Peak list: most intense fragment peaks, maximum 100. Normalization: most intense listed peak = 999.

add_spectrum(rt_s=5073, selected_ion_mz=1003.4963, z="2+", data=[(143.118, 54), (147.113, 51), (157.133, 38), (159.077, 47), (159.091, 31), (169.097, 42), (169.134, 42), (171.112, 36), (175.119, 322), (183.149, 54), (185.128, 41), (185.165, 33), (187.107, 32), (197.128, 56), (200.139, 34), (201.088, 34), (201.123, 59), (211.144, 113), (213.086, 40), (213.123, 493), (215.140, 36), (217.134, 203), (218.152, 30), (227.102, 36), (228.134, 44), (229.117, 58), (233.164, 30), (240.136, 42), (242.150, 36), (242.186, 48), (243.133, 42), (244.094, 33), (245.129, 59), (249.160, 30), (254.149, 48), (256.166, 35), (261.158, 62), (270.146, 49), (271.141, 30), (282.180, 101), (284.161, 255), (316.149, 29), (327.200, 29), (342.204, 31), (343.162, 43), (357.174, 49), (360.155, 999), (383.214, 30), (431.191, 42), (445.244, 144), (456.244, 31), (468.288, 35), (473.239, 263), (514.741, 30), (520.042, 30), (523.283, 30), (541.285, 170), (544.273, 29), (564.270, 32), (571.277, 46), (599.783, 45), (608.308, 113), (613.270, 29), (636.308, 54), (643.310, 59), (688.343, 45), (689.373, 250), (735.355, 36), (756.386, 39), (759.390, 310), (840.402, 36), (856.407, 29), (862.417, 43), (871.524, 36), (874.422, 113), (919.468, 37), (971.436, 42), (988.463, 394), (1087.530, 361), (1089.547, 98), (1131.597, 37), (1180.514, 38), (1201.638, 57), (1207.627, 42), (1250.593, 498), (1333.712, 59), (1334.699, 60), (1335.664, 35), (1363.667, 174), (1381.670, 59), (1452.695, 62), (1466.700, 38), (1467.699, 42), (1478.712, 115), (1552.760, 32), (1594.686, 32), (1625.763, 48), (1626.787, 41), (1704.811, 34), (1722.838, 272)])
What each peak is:
* 159.08 = internal GT
* 169.10 = internal AP
* 175.12 = y1+
* 185.13 = a2+
* 201.12 = internal DL-CO
* 213.12 = b2+
* 217.13 = internal PF-CO
* 229.12 = internal DL
* 240.14 = internal AAP
* 245.13 = internal PF
* 256.17 = a3+
* 284.16 = b3+
* 360.16 = internal PFD
* 383.21 = y3+
* 431.19 = internal APFD
* 473.24 = internal PFDL
* 523.28 = y5-H2O+
* 541.29 = y5+
* 544.27 = y10++
* 636.31 = internal PFDLY
* 643.31 = b6+
* 688.34 = y6+
* 756.39 = b7+
* 759.39 = y7+
* 856.41 = y8-H2O+
* 874.42 = y8+
* 919.47 = b8+
* 971.44 = y9-NH3+
* 988.46 = y9+
* 1087.53 = y10+
* 1250.59 = y11+
* 1363.67 = y12+
* 1478.71 = y13+
* 1625.76 = y14+
* 1704.81 = y15-H2O+
* 1722.84 = y15+
Candidate: [+27.9949]-LAAPFDLYVNDAFGTAHR (prob. 85%)
Mods: formylation on the N-terminus | Elemental formula: C92H132N24O27 | Theoretical neutral mass: 2004.9694 Da | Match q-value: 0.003 | Order taken from the database: L1-A2, G14-T15, A16-H17

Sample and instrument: Species of origin: Phaeodactylum tricornutum. Conditions of this sample: material: cells. Proteins were subjected to digestion with trypsin. Note that the instrument was Q Exactive Plus.